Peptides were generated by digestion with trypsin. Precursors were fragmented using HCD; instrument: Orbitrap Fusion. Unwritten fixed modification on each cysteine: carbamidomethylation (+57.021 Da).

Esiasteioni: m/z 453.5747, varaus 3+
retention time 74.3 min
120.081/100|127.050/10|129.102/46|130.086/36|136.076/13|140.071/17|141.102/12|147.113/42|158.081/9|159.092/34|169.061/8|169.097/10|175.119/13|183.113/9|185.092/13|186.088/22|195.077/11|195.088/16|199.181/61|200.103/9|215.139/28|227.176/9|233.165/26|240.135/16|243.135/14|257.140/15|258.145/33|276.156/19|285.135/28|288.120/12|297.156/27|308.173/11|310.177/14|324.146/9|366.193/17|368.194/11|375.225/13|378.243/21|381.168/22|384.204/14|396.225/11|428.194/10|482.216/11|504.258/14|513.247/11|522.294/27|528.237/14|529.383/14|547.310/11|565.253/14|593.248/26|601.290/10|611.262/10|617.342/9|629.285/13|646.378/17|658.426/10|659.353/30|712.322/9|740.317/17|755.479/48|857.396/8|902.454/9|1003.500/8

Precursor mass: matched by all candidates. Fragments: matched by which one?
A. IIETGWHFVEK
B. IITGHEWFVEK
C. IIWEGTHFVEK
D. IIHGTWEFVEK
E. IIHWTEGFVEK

The answer is IIETGWHFVEK, option A. Number of matched b and y ions: 8 for A, 5 for B, 6 for C, 5 for D and 5 for E.

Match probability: 99%
Annotation: 120.081 imm. F; 129.102 y(1)-H2O+; 130.086 y(1)-NH3+; 147.113 y(1)+; 159.092 imm. W; 199.181 a(2)+; 227.176 b(2)+; 258.145 y(2)-H2O+; 276.156 y(2)+; 288.120 ETG internal; 375.225 y(3)+; 381.168 GWH internal; 384.204 HFV internal; 482.216 TGWH internal; 513.247 HFVE internal; 522.294 y(4)+; 528.237 GWHF internal; 659.353 y(5)+; 902.454 y(7)+; 1003.500 y(8)+
Another precursor seems to contribute: APAQVMAALGHYK, charge 3, m/z 452.91; its peaks: 169.097 b(2)+; 240.135 b(3)+; 310.177 y(2)+; 368.194 b(4)+; 504.258 y(4)+; 617.342 y(5)+